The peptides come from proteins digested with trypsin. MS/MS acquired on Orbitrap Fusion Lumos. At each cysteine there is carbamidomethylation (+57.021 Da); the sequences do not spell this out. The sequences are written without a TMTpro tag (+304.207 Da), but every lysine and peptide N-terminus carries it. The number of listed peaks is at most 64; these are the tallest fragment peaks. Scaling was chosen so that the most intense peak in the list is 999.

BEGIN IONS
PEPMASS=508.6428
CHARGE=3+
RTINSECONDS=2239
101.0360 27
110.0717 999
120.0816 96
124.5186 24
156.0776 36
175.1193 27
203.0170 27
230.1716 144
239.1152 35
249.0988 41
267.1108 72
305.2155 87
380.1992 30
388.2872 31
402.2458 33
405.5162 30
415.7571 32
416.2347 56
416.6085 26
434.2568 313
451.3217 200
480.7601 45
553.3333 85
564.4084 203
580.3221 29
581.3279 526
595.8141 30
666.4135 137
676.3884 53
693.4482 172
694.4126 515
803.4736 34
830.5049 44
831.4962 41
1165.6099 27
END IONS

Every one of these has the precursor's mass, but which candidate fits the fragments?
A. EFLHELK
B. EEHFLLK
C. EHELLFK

Answer: A
A count of matched b and y ions gives 10 for A, 4 for B and 2 for C.

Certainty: 0.99
Ion assignments:
  110.0717 imm(H)
  120.0816 imm(F)
  239.1152 internal-HE-CO
  249.0988 internal-HE-H2O
  267.1108 internal-HE
  305.2155 cleaved tag
  415.7571 y4 2+
  416.2347 b4 2+
  434.2568 b1
  451.3217 y1
  480.7601 b5 2+
  553.3333 a2
  564.4084 y2
  581.3279 b2
  666.4135 a3
  693.4482 y3
  694.4126 b3
  830.5049 y4